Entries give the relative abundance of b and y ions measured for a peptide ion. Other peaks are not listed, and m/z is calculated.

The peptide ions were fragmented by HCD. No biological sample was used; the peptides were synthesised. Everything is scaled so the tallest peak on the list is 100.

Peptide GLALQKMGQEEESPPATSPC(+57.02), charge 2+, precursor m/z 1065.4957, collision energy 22
242.15 | 2 = b3
276.10 | 91 = y2
363.13 | 32 = y3
464.18 | 7 = y4
483.29 | 5 = b5
611.39 | 5 = b6
632.27 | 8 = y6
729.32 | 100 = y7
742.43 | 10 = b7
816.36 | 17 = y8
884.43 | 20 = b17^2+
888.38 | 3 = y16^2+
927.51 | 5 = b9
927.95 | 20 = b18^2+
944.92 | 7 = y17^2+
945.40 | 8 = y9
976.48 | 5 = b19^2+
980.44 | 5 = y18^2+
1074.44 | 3 = y10
1185.59 | 5 = b11
1203.48 | 5 = y11
1314.64 | 13 = b12
1401.67 | 61 = b13
1498.72 | 5 = b14
1519.60 | 5 = y14
1666.81 | 5 = b16
1767.86 | 6 = b17
1854.89 | 9 = b18

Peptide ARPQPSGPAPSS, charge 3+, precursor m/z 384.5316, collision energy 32
193.08 | 4 = y2
228.15 | 35 = b2
290.13 | 19 = y3
319.17 | 4 = b6^2+
325.20 | 15 = b3
453.26 | 100 = b4
694.36 | 8 = b7

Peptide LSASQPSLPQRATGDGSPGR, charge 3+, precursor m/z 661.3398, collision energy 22
201.12 | 4 = b2
272.16 | 1 = b3
359.19 | 4 = b4
473.25 | 2 = y5
487.24 | 14 = y10^2+
487.25 | 14 = b5
584.30 | 1 = b6
599.80 | 13 = y12^2+
645.30 | 2 = y7
656.34 | 6 = y13^2+
669.36 | 1 = b13^2+
699.86 | 3 = y14^2+
746.34 | 1 = y8
748.38 | 100 = y15^2+
755.39 | 1 = b15^2+
784.42 | 2 = b8
812.41 | 8 = y16^2+
855.93 | 10 = y17^2+
891.45 | 9 = y18^2+
934.96 | 5 = y19^2+

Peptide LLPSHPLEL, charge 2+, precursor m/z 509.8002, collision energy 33
132.10 | 30 = y1
227.18 | 28 = b2
261.14 | 7 = y2
374.23 | 2 = y3
396.72 | 23 = y7^2+
411.26 | 1 = b4
471.28 | 45 = y4
548.32 | 1 = b5
608.34 | 12 = y5
645.37 | 1 = b6
695.37 | 6 = y6
792.43 | 100 = y7
887.50 | 6 = b8
905.51 | 4 = y8

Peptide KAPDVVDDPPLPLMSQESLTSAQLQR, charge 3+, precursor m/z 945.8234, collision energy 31
175.12 | 31 = y1
303.18 | 33 = y2
416.26 | 18 = y3
469.23 | 20 = b9^2+
544.32 | 17 = y4
615.36 | 29 = y5
622.83 | 25 = b12^2+
702.39 | 64 = y6
725.38 | 15 = b7
803.44 | 100 = y7
840.41 | 85 = b8
844.94 | 24 = y15^2+
916.52 | 43 = y8
937.46 | 35 = b9
1003.55 | 76 = y9
1132.60 | 61 = y10
1147.60 | 92 = b11
1260.65 | 22 = y11
1347.69 | 41 = y12
1478.73 | 15 = y13

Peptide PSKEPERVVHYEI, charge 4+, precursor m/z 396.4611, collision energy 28
132.10 | 23 = y1
157.10 | 4 = b3^2+
185.09 | 4 = b2
221.62 | 5 = b4^2+
313.19 | 3 = b3
381.20 | 1 = y9^3+
387.21 | 48 = b10^3+
424.22 | 2 = y10^3+
441.57 | 11 = b11^3+
442.23 | 7 = b4
462.25 | 3 = b8^2+
484.58 | 36 = b12^3+
495.93 | 3 = y12^3+
511.79 | 24 = b9^2+
522.78 | 1 = y8^2+
561.27 | 2 = y4
571.30 | 9 = y9^2+
580.31 | 100 = b10^2+
635.82 | 2 = y10^2+
661.85 | 4 = b11^2+
1022.56 | 4 = b9